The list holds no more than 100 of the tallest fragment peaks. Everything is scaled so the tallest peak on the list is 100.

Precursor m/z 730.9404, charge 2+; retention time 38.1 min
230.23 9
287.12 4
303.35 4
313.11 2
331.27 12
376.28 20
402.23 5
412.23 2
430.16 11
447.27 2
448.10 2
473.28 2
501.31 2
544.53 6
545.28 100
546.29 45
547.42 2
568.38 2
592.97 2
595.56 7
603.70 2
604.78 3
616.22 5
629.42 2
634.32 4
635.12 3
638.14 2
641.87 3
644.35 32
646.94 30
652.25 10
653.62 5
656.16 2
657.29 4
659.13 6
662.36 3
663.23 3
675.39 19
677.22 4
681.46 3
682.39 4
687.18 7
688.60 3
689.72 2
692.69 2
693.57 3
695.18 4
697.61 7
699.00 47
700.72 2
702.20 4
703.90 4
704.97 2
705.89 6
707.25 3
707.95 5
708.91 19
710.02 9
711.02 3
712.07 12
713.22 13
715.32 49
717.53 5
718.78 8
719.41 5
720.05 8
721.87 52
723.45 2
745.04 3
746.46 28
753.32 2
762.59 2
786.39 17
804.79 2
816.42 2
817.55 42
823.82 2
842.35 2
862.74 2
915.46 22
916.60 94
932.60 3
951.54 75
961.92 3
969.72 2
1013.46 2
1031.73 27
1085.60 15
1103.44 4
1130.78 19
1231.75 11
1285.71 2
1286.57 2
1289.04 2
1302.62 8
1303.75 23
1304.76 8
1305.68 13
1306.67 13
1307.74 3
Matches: {"[TMT6plex]-TVDVAAEK[Acetyl]K[TMT6plex]": "confident"}
Modifications: a TMT 6/10/11-plex tag on the N-terminus, acetylation on K8 and a TMT 6/10/11-plex tag on K9
Formula: C59[13C]8H115N13[15N]2O20
Calculated mass: 1459.8652 Da
Mass error: +0.7 ppm
Bond coverage: 8 of 8
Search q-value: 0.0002
Taxon: Homo sapiens
Annotation: 331.27 = b1, 376.28 = y1, 402.23 = a2, 412.23 = b2-H2O, 430.16 = b2, 545.28 = b3, 644.35 = b4, 675.39 = y3, 715.32 = b5, 721.87 = prec-H2O++, 746.46 = y4, 786.39 = b6, 817.55 = y5, 915.46 = b7, 916.60 = y6, 1031.73 = y7, 1085.60 = b8, 1130.78 = y8

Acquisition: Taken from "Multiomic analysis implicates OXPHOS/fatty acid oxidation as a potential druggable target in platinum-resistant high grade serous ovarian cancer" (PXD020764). Source species: Homo sapiens. The digestion used trypsin. Fragmentation was carried out by CID, with Orbitrap Fusion as the instrument. Low-resolution MS/MS; allow 0.5 m/z on fragment masses.